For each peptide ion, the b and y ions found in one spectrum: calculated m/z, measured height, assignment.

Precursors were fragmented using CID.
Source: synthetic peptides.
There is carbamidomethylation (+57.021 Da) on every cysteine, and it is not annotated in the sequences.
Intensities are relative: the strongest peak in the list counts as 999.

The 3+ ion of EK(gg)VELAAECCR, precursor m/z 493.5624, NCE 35
-----
175.119;100 [y1]
248.094;80 [y3^2+]
312.615;260 [y4^2+]
335.150;170 [y2]
348.134;889 [y5^2+]
357.195;50 [b5^2+]
372.188;60 [b2]
383.652;999 [y6^2+]
392.714;260 [b6^2+]
428.232;629 [b7^2+]
440.194;90 [y7^2+]
471.256;200 [b3]
495.180;40 [y3]
504.716;10 [y8^2+]
554.250;70 [y9^2+]
572.769;80 [b9^2+]
600.299;60 [b4]
624.223;869 [y4]
652.784;40 [b10^2+]
675.319;60 [y10^2+]
695.260;919 [y5]
713.383;110 [b5]
766.297;340 [y6]
784.420;290 [b6]
855.457;80 [b7]
984.500;20 [b8]
-----

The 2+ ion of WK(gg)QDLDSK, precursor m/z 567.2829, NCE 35
-----
234.145;619 [y2]
289.145;80 [y5^2+]
349.172;160 [y3]
429.224;310 [b2]
450.714;20 [b6^2+]
462.256;350 [y4]
474.243;200 [y7^2+]
494.230;140 [b7^2+]
557.283;440 [b3]
577.283;180 [y5]
672.310;290 [b4]
705.341;999 [y6]
785.394;120 [b5]
900.421;669 [b6]
947.479;80 [y7]
987.453;210 [b7]
-----

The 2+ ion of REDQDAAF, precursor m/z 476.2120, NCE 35
-----
166.086;380 [y1]
237.123;150 [y2]
358.154;50 [b6^2+]
393.672;290 [b7^2+]
423.187;20 [y4]
529.237;20 [b4]
644.263;20 [b5]
715.301;290 [b6]
786.338;999 [b7]
-----

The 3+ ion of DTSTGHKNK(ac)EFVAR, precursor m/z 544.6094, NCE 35
-----
175.119;40 [y1]
217.082;80 [b2]
246.156;50 [y2]
246.650;30 [y4^2+]
300.125;40 [b6^2+]
304.114;20 [b3]
311.171;10 [y5^2+]
345.224;90 [y3]
396.224;40 [y6^2+]
405.162;20 [b4]
421.194;30 [b8^2+]
453.246;60 [y7^2+]
462.183;80 [b5]
492.293;320 [y4]
506.246;999 [b9^2+]
517.293;170 [y8^2+]
570.768;100 [b10^2+]
585.823;270 [y9^2+]
599.242;60 [b6]
614.333;480 [y10^2+]
621.336;170 [y5]
644.302;50 [b11^2+]
664.857;450 [y11^2+]
693.836;40 [b12^2+]
708.373;969 [y12^2+]
727.337;50 [b7]
729.355;50 [b13^2+]
758.897;10 [y13^2+]
791.441;70 [y6]
905.484;60 [y7]
1033.579;30 [y8]
-----

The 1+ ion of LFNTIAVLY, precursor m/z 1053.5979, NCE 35
-----
476.250;26 [b4]
589.334;78 [b5]
660.372;104 [b6]
679.403;13 [y6]
759.440;402 [b7]
793.445;39 [y7]
872.524;999 [b8]
-----

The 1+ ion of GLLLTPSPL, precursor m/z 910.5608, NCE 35
-----
284.197;10 [b3]
316.187;40 [y3]
397.281;20 [b4]
413.239;999 [y4]
498.329;380 [b5]
514.287;270 [y5]
595.381;30 [b6]
627.371;120 [y6]
682.413;290 [b7]
740.455;80 [y7]
779.466;30 [b8]
-----

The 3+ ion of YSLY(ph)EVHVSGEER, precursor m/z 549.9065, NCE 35
-----
175.119;30 [y1]
217.106;20 [y3^2+]
251.103;100 [b2]
289.132;30 [y5^2+]
304.162;90 [y2]
364.187;20 [b3]
407.196;60 [y7^2+]
433.204;40 [y3]
456.730;250 [y8^2+]
486.697;160 [b7^2+]
490.226;60 [y4]
521.252;220 [y9^2+]
536.231;120 [b8^2+]
577.258;160 [y5]
579.747;20 [b9^2+]
607.216;20 [b4]
608.258;10 [b10^2+]
642.766;450 [y10^2+]
672.779;70 [b11^2+]
676.326;100 [y6]
699.308;999 [y11^2+]
736.259;70 [b5]
737.300;30 [b12^2+]
742.825;619 [y12^2+]
813.385;30 [y7]
835.327;10 [b6]
-----

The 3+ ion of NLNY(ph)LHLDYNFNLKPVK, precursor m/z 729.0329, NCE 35
-----
228.134;30 [b2]
342.177;20 [b3]
343.234;70 [y3]
418.179;10 [b6^2+]
423.266;20 [y7^2+]
471.329;40 [y4]
474.721;20 [b7^2+]
480.287;20 [y8^2+]
532.234;20 [b8^2+]
561.819;120 [y9^2+]
584.413;30 [y5]
585.207;50 [b4]
613.766;40 [b9^2+]
619.332;60 [y10^2+]
670.787;50 [b10^2+]
675.874;80 [y11^2+]
698.456;110 [y6]
744.321;70 [b11^2+]
800.946;180 [y13^2+]
835.350;30 [b6]
845.524;40 [y7]
857.885;30 [b13^2+]
921.932;30 [b14^2+]
922.461;180 [y14^2+]
948.434;30 [b7]
959.567;30 [y8]
970.459;210 [b15^2+]
979.482;999 [y15^2+]
1019.993;80 [b16^2+]
1036.024;40 [y16^2+]
1063.461;50 [b8]
1122.631;20 [y9]
1226.524;10 [b9]
1237.658;30 [y10]
1340.567;10 [b10]
1350.742;10 [y11]
1487.801;10 [y12]
-----

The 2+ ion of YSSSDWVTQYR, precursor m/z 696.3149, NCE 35
-----
251.103;80 [b2]
338.135;280 [b3]
425.167;20 [b4]
426.722;20 [y6^2+]
466.241;230 [y3]
540.194;200 [b5]
567.289;999 [y4]
571.267;140 [y9^2+]
614.783;90 [y10^2+]
666.357;539 [y5]
726.273;110 [b6]
825.341;240 [b7]
852.436;509 [y6]
926.389;70 [b8]
967.463;220 [y7]
1054.448;300 [b9]
1141.527;330 [y9]
1217.511;60 [b10]
1228.559;40 [y10]
-----